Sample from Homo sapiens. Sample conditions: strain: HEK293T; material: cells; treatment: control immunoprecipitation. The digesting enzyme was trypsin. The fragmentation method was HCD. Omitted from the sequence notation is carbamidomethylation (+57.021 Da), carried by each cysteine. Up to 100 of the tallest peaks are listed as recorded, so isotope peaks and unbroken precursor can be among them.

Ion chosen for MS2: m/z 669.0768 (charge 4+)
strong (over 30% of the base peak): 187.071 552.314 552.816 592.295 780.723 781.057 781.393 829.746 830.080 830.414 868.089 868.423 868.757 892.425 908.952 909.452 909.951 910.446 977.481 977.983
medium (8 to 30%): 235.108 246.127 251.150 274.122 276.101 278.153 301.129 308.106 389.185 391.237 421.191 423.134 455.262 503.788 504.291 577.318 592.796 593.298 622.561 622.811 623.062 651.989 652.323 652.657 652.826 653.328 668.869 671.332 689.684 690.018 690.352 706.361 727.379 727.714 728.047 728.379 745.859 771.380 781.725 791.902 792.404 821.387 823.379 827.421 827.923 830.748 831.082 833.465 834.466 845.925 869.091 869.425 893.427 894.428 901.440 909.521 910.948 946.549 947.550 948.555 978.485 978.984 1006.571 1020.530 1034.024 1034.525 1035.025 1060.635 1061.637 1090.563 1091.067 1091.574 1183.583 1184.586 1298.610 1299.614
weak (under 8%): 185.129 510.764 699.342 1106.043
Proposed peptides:
1) ADFCIIHYAGKVDYKADEWLMK 99%
Molecular formula: C123H181N29O34S2
Share of listed intensity explained: 77%
Bond coverage: 19 of 21
Residues whose order the peaks leave open: G10-K11, M21-K22
Peaks accounted for: 830.080 [y20(3+) M+1]; 892.425 [y7]; 829.746 [y20(3+)]; 781.057 [y19(3+) M+1]; 830.414 [y20(3+) M+2]; 780.723 [y19(3+)]; 781.393 [y19(3+) M+2]; 868.423 [y21(3+) M+1]; 592.295 [y9(2+)]; 977.983 [y16(2+) M+1]; 977.481 [y16(2+)]; 908.952 [y15(2+)]; 187.071 [b2]; 868.089 [y21(3+)]; 868.757 [y21(3+) M+2]; 909.452 [y15(2+) M+1]; 910.446 [y15(2+) M+3]; 909.951 [y15(2+) M+2]; 652.323 [y16(3+) M+1]; 278.153 [y2]; 651.989 [y16(3+)]; 893.427 [y7 M+1]; 308.106 [internal-FC]; 830.748 [y20(3+) M+3]; 592.796 [y9(2+) M+1]; 1034.525 [y17(2+) M+1]; 727.714 [y18(3+) M+1]; 978.485 [y16(2+) M+2]; 1034.024 [y17(2+)]; 727.379 [y18(3+)]; 781.725 [y19(3+) M+3]; 827.421 [y14(2+)]; 235.108 [internal-YA]; 821.387 [y6]; 1183.583 [y9]; 622.811 [y20(4+) M+1]; 869.091 [y21(3+) M+3]; 690.018 [y17(3+) M+1]; 652.657 [y16(3+) M+2]; 728.047 [y18(3+) M+2]; 421.191 [internal-FCI]; 689.684 [y17(3+)]; 706.361 [y5]; 1035.025 [y17(2+) M+2]; 827.923 [y14(2+) M+1]; 1298.610 [y10]; 622.561 [y20(4+)]; 246.127 [internal-CI-CO]; 577.318 [y4]; 791.902 [y13(2+)]; 623.062 [y20(4+) M+2]; 423.134 [internal-DFC]; 1090.563 [y18(2+)]; 690.352 [y17(3+) M+2]; 1091.067 [y18(2+) M+1]; 274.122 [internal-CI]; 251.150 [internal-IH]; 792.404 [y13(2+) M+1]; 1184.586 [y9 M+1]; 745.859 [b13(2+)]; 1299.614 [y10 M+1]; 593.298 [y9(2+) M+2]; 978.984 [y16(2+) M+3]; 894.428 [y7 M+2]; 391.237 [y3]; 1091.574 [y18(2+) M+2]; 301.129 [internal-HY]; 728.379 [y18(3+) M+3]; 699.342 [y11(2+)]; 510.764 [y8(2+)]